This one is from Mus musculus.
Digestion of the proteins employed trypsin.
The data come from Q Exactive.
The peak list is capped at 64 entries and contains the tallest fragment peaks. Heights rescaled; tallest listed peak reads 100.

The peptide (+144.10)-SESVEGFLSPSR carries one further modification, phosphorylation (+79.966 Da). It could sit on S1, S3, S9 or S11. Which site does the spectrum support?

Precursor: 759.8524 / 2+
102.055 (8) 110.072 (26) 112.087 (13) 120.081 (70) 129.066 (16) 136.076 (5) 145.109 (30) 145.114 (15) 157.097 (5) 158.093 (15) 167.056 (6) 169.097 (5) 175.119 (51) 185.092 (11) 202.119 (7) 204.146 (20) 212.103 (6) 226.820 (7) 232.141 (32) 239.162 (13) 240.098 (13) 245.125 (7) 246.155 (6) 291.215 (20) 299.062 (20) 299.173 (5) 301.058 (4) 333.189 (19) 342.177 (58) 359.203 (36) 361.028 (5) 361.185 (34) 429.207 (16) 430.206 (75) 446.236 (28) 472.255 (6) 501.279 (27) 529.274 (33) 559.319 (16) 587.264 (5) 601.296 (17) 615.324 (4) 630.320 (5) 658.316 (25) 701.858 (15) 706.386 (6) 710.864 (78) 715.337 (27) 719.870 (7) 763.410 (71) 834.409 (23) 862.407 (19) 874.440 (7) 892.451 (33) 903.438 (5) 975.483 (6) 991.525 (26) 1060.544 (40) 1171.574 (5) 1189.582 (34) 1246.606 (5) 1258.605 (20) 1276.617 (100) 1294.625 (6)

The site of modification is S3; the peptide is (+144.10)-SES(+79.97)VEGFLSPSR. Agreement with b1 at 232.141 and b2 at 361.185 is found for S3 but not for S1. S3 fits y4 at 446.236, y7 at 763.410 and y8 at 892.451; the alternative, S9, fails to. A modification at S3 accounts for y3 at 359.203, y7 at 763.410 and y8 at 892.451, whereas one at S11 does not.

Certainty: 0.99
Fragment annotation:
175.119	y1
359.203	y3
446.236	y4
559.319	y5
706.386	y6
763.410	y7
892.451	y8
991.525	y9
232.141	b1
361.185	b2
158.093	y1-NH3
245.125	y2-NH3
342.177	y3-NH3
429.207	y4-NH3
874.440	y8-H2O
1060.544	y10-H3PO4
1189.582	y11-H3PO4
430.206	b3-H3PO4
529.274	b4-H3PO4
658.316	b5-H3PO4
715.337	b6-H3PO4
862.407	b7-H3PO4
975.483	b8-H3PO4
1246.606	b11-H3PO4
204.146	a1
333.189	a2
710.864	precursor-H3PO4++
157.097	SP-CO internal
185.092	SP internal
102.055	Imm-E
112.087	Imm-R-NH3
120.081	Imm-F
145.109	intact tag